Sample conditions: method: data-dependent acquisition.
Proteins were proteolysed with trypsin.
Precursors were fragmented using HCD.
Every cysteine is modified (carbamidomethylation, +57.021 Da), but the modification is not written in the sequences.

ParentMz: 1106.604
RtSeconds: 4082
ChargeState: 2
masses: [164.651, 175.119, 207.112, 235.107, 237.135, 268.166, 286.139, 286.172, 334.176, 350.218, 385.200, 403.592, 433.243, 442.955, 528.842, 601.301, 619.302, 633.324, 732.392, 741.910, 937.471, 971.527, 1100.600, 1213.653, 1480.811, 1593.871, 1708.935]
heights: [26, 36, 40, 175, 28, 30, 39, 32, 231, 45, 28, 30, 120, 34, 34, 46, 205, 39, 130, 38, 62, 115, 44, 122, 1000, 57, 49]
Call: SFVVADIPGLIEGAAEGAGLGIR (0.90)
Modified residues: none
Calculated monoisotopic mass: 2211.1899 Da
Share of listed intensity explained: 82%
Measured neutral mass: 2211.193 Da
Assignments:
175.119  y1
207.112  a2
235.107  b2
268.166  int(IPG)
286.139  int(VAD)
334.176  b3
433.243  b4
601.301  b6-H2O
619.302  b6
732.392  b7
971.527  y11
1213.653  y13
1480.811  y16
1708.935  y18